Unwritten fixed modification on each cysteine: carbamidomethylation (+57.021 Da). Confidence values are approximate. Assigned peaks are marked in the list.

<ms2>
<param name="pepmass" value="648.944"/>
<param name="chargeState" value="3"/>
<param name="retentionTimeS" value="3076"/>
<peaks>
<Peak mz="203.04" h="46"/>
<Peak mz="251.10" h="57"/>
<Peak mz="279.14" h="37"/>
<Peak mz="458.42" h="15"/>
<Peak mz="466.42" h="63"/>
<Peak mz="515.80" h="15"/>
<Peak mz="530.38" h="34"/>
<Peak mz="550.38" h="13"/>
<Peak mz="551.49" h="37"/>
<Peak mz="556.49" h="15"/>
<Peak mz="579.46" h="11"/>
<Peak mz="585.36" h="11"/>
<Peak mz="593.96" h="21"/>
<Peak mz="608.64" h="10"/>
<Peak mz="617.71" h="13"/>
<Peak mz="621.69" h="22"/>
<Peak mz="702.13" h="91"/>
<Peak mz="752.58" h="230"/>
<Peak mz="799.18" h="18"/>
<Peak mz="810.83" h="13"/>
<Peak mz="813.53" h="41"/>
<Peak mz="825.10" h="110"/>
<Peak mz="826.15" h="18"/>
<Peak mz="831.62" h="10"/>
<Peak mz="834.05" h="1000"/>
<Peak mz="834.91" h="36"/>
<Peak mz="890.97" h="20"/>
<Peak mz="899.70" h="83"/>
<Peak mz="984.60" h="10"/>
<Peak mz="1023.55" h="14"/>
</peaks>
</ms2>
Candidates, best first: no confident match
Neutral mass: 1943.810 Da

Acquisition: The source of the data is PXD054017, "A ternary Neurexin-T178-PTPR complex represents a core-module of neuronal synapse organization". Species listed for the study: Mus musculus and Rattus norvegicus. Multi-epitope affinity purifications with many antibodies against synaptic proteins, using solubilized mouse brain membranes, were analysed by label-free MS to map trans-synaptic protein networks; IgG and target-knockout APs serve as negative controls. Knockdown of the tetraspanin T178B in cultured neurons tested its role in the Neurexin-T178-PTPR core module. The proteins were cleaved with trypsin. Fragmentation by CID. Fragment masses are of low resolution, good to about 0.5 m/z.